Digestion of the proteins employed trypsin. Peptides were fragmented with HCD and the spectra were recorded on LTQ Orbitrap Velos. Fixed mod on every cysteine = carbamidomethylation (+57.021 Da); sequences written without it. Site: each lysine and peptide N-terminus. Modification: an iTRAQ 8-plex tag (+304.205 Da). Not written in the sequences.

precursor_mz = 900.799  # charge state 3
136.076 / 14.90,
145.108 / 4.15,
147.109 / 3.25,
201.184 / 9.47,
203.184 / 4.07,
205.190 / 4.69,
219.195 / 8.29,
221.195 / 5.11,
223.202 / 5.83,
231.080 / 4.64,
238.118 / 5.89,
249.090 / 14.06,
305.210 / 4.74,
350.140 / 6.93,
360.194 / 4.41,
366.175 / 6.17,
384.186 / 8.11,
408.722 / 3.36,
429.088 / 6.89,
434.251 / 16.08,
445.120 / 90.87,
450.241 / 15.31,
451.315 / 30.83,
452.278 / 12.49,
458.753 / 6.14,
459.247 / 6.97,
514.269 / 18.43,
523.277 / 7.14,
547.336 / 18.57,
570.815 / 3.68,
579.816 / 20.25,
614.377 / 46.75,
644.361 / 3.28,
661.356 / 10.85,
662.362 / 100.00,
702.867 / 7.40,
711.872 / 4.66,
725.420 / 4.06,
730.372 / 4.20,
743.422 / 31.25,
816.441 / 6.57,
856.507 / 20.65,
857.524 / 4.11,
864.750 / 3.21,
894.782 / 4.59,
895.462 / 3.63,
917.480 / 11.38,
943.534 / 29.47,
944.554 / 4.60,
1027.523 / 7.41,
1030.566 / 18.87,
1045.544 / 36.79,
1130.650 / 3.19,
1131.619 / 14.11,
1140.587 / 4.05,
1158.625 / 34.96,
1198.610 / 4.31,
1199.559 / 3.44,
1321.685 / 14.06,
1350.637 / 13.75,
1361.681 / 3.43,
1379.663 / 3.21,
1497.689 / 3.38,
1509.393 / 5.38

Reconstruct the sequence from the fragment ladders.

The precursor's neutral mass is 2699.375 Da, given m/z 900.799 and charge 3+.

With water plus a proton (19.018) as the starting point, the y ladder from the C-terminus reads:
y1 451.315: +432.297 = K(+304.21)
y2 614.377: +163.062 = Y
y3 743.422: +129.045 = E
y4 856.507: +113.085 = L/I
y5 943.534: +87.027 = S
y6 1030.566: +87.032 = S
y7 1131.619: +101.053 = T
MH+ minus the last y ion: 1568.76 = a stretch that the mass alone does not identify

b series read N-terminus first; origin at a proton (1.007):
b1 434.251: +433.244 = E with the terminal +304.21
b2 547.336: +113.085 = L/I
b3 662.362: +115.026 = D
b5 816.441: +154.079 = a gap (could be G + P, in either order)
b6 917.480: +101.039 = T
b7 1045.544: +128.064 = Q
b8 1158.625: +113.081 = L/I
b9 1321.685: +163.060 = Y

b 1321.685 plus y 1131.619 differs from the neutral mass plus two protons by 248.09 = a gap (could be M(+15.99) + T, in either order)

These singly charged ions give only part of the sequence: ELD[154.079]TQLY[248.09]TSSLEYK. L = Leu or Ile.

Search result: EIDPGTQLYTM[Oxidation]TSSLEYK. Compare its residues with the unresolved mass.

PG accounts for the 154.079 gap (calc. 154.074).
TM[Oxidation] accounts for the 248.09 gap (calc. 248.083).
Its calculated mass is 2699.383 Da, and the precursor gives 2699.375.

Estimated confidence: near certain
Assigned peaks:
y1	451.315
y2	614.377
y3	743.422
y4	856.507
y5	943.534
y6	1030.566
y7	1131.619
b1	434.251
b2	547.336
b3	662.362
b5	816.441
b6	917.480
b7	1045.544
b8	1158.625
b9	1321.685
y9-H2O	1361.681
b7-H2O	1027.523
p-H2O(3+)	894.782
internal TM[Oxidation]-H2O	231.080
internal TM[Oxidation]	249.090
internal TM[Oxidation]T	350.140
internal PGTQ	384.186
imm Y	136.076
whole tag	305.210
y4 isotope	857.524